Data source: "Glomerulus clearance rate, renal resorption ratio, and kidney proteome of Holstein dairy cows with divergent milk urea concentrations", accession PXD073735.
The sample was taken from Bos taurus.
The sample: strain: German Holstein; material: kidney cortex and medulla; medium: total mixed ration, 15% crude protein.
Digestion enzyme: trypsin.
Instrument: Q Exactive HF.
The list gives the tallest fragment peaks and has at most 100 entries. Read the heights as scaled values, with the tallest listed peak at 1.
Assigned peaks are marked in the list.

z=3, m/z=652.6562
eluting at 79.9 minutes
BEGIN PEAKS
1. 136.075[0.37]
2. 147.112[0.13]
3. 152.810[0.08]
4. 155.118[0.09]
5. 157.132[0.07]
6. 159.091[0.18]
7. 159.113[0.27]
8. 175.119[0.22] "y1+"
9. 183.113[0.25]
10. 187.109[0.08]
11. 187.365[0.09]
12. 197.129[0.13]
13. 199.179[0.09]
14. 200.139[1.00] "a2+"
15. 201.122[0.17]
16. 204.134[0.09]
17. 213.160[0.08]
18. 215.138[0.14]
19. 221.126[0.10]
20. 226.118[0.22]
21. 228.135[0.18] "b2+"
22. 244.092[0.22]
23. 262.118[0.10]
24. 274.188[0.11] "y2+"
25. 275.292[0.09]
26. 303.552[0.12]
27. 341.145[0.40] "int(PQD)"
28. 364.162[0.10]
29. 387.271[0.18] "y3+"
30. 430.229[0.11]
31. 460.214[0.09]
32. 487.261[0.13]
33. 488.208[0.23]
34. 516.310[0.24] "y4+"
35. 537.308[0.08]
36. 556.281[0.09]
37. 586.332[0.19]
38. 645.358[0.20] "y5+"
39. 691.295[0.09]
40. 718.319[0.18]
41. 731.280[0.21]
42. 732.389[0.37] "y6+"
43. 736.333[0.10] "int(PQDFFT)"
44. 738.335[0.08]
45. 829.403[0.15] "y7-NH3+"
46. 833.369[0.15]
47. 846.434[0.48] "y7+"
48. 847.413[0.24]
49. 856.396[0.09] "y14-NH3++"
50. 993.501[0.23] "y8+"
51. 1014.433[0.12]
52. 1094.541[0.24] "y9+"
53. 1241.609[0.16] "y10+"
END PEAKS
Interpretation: NIPQDFFTFNSEEIVR, 0.99
Elemental formula: C89H130N22O28
Mass error: +2.2 ppm
Share of listed intensity explained: 45%
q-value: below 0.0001
Observed mass: 1954.947 Da